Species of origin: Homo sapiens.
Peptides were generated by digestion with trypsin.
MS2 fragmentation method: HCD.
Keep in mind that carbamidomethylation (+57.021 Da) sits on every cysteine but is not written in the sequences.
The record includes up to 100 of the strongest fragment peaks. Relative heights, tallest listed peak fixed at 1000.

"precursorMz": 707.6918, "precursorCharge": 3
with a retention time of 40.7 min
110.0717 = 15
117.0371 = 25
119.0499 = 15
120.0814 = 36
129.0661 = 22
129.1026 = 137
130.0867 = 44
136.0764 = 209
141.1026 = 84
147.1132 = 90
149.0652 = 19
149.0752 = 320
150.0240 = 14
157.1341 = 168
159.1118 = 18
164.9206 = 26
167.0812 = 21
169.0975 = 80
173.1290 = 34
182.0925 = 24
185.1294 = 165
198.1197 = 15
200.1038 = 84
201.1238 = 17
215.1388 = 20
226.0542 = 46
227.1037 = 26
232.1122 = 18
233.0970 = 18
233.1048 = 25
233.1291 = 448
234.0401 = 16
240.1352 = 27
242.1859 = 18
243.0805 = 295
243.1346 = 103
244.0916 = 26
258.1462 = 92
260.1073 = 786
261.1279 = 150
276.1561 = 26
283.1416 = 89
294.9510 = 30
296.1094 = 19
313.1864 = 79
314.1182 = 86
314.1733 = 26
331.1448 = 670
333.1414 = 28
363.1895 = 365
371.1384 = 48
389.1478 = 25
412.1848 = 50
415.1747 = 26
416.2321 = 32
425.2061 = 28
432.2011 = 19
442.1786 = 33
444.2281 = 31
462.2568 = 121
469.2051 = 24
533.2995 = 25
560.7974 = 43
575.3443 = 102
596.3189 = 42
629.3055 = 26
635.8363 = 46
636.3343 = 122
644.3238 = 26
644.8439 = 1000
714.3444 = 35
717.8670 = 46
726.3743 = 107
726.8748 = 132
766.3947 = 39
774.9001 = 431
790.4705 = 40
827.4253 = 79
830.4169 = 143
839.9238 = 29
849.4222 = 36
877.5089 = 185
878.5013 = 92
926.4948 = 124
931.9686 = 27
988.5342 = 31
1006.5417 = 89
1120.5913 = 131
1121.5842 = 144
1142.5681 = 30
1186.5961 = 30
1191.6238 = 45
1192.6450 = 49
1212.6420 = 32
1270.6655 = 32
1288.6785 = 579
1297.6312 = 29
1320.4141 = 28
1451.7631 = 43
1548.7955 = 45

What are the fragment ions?
129.10: y(1)-H2O | 130.09: y(1)-NH3 | 136.08: Imm-Y | 141.10: PA-CO internal | 147.11: y(1) | 157.13: AL-CO internal | 169.10: PA internal | 185.13: AL internal | 200.10: QA internal | 215.14: LE-CO internal | 227.10: EP internal | 232.11: a(2) | 242.19: KL internal | 243.08: b(2)-NH3 | 243.13: LE internal | 244.09: NE internal | 258.15: y(2)-H2O | 260.11: b(2) | 276.16: y(2) | 283.14: PAN internal | 313.19: QAL internal | 314.12: b(3)-NH3 | 314.17: ALE internal | 331.14: b(3) | 363.19: y(3) | 412.18: PANE internal | 416.23: a(4) | 444.23: b(4) | 462.26: y(4) | 560.80: y(10)(2+) | 575.34: y(5) | 596.32: y(11)(2+) | 635.84: y(12)-H2O(2+) | 636.33: y(12)-NH3(2+) | 644.84: y(12)(2+) | 717.87: y(13)-NH3(2+) | 726.37: y(13)(2+) | 726.87: y(13)(2+) 13C | 766.39: y(14)-NH3(2+) | 774.90: y(14)(2+) | 790.47: y(7) | 830.42: b(15)(2+) | 877.51: y(8) | 988.53: y(9)-H2O | 1006.54: y(9) | 1120.59: y(10) | 1191.62: y(11) | 1270.67: y(12)-H2O | 1288.68: y(12) | 1548.80: y(14)

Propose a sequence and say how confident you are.
#1 MQALEPYPANESSKLVSEK | 99%